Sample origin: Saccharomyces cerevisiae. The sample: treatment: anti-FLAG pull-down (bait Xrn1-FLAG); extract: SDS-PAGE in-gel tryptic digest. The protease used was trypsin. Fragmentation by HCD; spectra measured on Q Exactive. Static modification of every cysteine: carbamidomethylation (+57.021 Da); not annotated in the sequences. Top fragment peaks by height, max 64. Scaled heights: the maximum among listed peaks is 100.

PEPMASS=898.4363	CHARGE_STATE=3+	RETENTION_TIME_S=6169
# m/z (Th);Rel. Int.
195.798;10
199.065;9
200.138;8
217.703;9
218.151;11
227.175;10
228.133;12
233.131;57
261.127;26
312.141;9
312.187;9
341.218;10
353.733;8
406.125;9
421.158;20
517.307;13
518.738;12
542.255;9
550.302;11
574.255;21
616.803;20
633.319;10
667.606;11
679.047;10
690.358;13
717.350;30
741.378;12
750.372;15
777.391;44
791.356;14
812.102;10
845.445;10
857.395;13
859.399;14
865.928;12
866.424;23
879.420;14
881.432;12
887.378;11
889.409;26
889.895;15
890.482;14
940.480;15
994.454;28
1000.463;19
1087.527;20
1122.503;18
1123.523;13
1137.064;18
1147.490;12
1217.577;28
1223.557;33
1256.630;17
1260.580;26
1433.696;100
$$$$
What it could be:
* M[Oxidation]LCVFNTHQIPLTQDEAEFLDR: 0.90
Modified residues: oxidation on M1 | Molecular formula: C117H181N31O38S2 | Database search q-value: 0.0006 | Neutral mass: 2692.287 Da | Residues whose order the peaks leave open: M1-L2, F5-Q9, P11-L12, A17-E18, F19-R22
Fragment ions:
a2+: 233.131
b2+: 261.127
b3+: 421.158
y4+: 550.302
b9++: 574.255
y12++: 717.350
y6+: 750.372
b13-H2O++: 777.391
y7+: 879.420
y8+: 994.454
y18++: 1087.527
y9+: 1122.503
y19++: 1137.064
b9+: 1147.490
y10+: 1223.557
b10+: 1260.580
y12+: 1433.696